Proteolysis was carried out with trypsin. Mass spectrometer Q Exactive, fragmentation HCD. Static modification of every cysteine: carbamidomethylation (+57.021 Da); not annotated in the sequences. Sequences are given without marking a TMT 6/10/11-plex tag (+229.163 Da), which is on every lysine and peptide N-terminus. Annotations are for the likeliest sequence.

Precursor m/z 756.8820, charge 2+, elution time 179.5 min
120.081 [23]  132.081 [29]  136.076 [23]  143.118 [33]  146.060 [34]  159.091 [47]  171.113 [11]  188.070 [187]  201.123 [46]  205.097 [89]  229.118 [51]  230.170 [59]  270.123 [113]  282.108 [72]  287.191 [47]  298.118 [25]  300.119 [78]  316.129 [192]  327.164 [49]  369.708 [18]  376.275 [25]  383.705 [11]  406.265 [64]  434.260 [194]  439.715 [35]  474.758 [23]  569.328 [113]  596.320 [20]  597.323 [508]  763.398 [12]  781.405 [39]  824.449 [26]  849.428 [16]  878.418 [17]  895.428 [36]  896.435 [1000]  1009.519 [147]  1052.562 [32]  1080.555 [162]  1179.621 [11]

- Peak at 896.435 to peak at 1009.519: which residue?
  The separation is 113.084, consistent with leucine or isoleucine (L/I) at residue mass 113.084.

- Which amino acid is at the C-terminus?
  The residue is tryptophan (W).

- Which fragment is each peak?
  205.097 → y1+ +W
287.191 → b1+ +G
434.260 → b2+ +F
597.323 → b3+ +Y
781.405 → b5+ +PS
896.435 → b6+ +D
1009.519 → b7+ +I
1080.555 → b8+ +A
1179.621 → b9+ +V
316.129 → y2-H2O+
763.398 → b5-H2O+
878.418 → b6-H2O+
406.265 → a2+
569.328 → a3+
1052.562 → a8+
143.118 → int. AV-CO
171.113 → int. AV
201.123 → int. DI-CO
229.118 → int. DI
282.108 → int. PSD-H2O
300.119 → int. PSD
120.081 → imm. F
136.076 → imm. Y
159.091 → imm. W
230.170 → cleaved tag

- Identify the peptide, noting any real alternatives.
  GFYPSDIAVEW - very strong

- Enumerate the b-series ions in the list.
  b1, b2, b3, b5, b6, b7, b8 and b9.